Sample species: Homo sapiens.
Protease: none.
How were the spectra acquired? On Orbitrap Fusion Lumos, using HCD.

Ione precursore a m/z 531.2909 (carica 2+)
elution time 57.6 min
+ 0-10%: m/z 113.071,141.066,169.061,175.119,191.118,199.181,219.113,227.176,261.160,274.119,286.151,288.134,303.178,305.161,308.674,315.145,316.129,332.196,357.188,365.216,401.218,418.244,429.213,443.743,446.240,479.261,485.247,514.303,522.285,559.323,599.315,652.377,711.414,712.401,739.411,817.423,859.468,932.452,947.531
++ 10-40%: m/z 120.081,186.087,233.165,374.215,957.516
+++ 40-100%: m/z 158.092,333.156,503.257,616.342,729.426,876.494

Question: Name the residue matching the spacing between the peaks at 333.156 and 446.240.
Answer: The gap comes to 113.084. The residue that fits is leucine or isoleucine (L/I), residue mass 113.084.

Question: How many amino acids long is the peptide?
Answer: 9 residues in total.

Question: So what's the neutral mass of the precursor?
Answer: 1060.567 Da, i.e. (m/z − 1.00728) × 2.

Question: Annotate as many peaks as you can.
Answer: y1 at 175.119; y2 at 303.178; y3 at 374.215; y4 at 503.257; y5 at 616.342; y5++ at 308.674; y6 at 729.426; y6++ at 365.216; y7 at 876.494; y8 at 947.531; b2 at 186.087; b3 at 333.156; b4 at 446.240; b5 at 559.323; y2-NH3 at 286.151; y3-NH3 at 357.188; y4-H2O at 485.247; y5-NH3 at 599.315; y6-H2O at 711.414; y6-NH3 at 712.401; y7-NH3 at 859.468; b2-NH3 at 169.061; b3-H2O at 315.145; b3-NH3 at 316.129; b4-NH3 at 429.213; a2 at 158.092; a3 at 305.161; a4 at 418.244; prec-H2O++ at 522.285; internal AF-CO at 191.118; internal LL-CO at 199.181; internal AF at 219.113; internal LL at 227.176; internal FL-CO at 233.165; internal FL at 261.160; internal AFL at 332.196; imm F at 120.081

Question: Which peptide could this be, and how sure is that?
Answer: NAFLLEAQR, 99%

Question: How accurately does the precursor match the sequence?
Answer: Using the theoretical m/z of 531.2905, one obtains an error of +0.7 ppm.

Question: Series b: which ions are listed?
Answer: b2, b3, b4 and b5.